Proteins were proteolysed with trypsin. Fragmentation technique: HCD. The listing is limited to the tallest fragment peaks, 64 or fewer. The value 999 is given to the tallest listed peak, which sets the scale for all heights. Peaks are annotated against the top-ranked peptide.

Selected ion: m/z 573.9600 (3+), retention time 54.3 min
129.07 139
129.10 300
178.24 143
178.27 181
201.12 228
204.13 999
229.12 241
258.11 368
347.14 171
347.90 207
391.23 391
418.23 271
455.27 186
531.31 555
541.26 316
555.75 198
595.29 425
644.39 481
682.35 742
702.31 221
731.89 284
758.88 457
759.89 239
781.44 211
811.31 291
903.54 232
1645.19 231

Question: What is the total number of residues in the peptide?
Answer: Length: 16 residues.

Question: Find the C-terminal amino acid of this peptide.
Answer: Lysine, symbol K.

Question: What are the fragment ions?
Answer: y2+ 204.13, y4+ 418.23, y5+ 531.31, y6+ 644.39, y7+ 781.44, y7++ 391.23, y12++ 682.35, y13++ 731.89, b2+ 129.07, b3+ 258.11, b8+ 811.31, b14++ 758.88, y1-H2O+ 129.10, internal EV-CO 201.12, internal EV 229.12

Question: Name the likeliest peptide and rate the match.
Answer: AGEVSHDDKHIIVDGK, 0.99

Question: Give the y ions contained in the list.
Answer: y2, y4, y5, y6, y7, y12 and y13.

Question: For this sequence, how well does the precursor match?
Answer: That is an error of -0.3 ppm, since the calculated m/z is 573.9602.

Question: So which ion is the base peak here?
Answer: Ion y2+ is the peak at m/z 204.13: the last 2 residues (GK), charge 1+.